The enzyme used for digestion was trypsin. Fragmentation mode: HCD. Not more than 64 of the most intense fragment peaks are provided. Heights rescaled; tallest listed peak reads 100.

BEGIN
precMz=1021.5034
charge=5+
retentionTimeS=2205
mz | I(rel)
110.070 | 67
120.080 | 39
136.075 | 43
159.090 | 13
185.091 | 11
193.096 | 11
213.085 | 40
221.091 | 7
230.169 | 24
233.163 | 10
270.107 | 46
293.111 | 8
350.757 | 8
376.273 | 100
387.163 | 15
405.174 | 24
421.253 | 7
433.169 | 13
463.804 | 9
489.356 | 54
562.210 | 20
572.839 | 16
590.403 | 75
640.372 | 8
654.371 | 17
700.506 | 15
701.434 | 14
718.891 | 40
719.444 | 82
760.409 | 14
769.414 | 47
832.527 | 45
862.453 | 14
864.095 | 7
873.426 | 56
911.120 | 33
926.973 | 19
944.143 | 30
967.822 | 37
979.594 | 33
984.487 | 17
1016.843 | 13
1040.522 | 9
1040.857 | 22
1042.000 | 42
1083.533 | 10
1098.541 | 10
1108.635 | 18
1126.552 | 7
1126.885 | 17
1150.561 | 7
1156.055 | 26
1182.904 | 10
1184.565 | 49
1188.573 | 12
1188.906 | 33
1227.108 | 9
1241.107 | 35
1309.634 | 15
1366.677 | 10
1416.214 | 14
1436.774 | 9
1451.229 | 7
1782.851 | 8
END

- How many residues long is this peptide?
  Its length is 38 residues.

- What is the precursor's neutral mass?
  The neutral mass is 5102.481 Da, from (m/z − 1.00728) × 5.

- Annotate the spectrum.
  - 376.27: y1
- 489.36: y2
- 590.40: y3
- 719.44: y4
- 832.53: y5
- 979.59: y6
- 1108.64: y7
- 700.51: b2
- 350.76: b2++
- 463.80: b4++
- 572.84: b6++
- 654.37: b7++
- 1436.77: b8
- 718.89: b8++
- 769.41: b9++
- 862.45: b10++
- 926.97: b11++
- 984.49: b12++
- 1042.00: b13++
- 1098.54: b14++
- 1156.06: b15++
- 1184.57: b16++
- 1241.11: b17++
- 1309.63: b18++
- 873.43: b18+++
- 911.12: b19+++
- 944.14: b20+++
- 1451.23: b21++
- 967.82: b21+++
- 1016.84: b22+++
- 1040.52: b23+++
- 1083.53: b24+++
- 1126.55: b25+++
- 1188.57: b27+++
- 701.43: y4-H2O
- 760.41: b9-H2O++
- 185.09: int DP-CO
- 193.10: int GY-CO
- 213.09: int DP
- 221.09: int GY
- 270.11: int PDG
- 293.11: int YE
- 421.25: int GIHI
- 433.17: int PDGY
- 562.21: int PDGYE
- 110.07: H immonium
- 120.08: F immonium
- 136.08: Y immonium
- 159.09: W immonium
- 230.17: intact tag
- 1040.86: b23+++ iso1
- 1126.89: b25+++ iso1
- 1188.91: b27+++ iso1

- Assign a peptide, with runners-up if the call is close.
  (tmt)-LK(tmt)PESMYETWEDDLDGIHIVAFAEEADPDGYEFLETLK(tmt) - very high, 99%

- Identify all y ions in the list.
  y1, y2, y3, y4, y5, y6 and y7.

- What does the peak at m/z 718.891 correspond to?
  The ion b8++ gives the peak at m/z 718.891; it corresponds to the first 8 residues (LKPESMYE), charge 2+.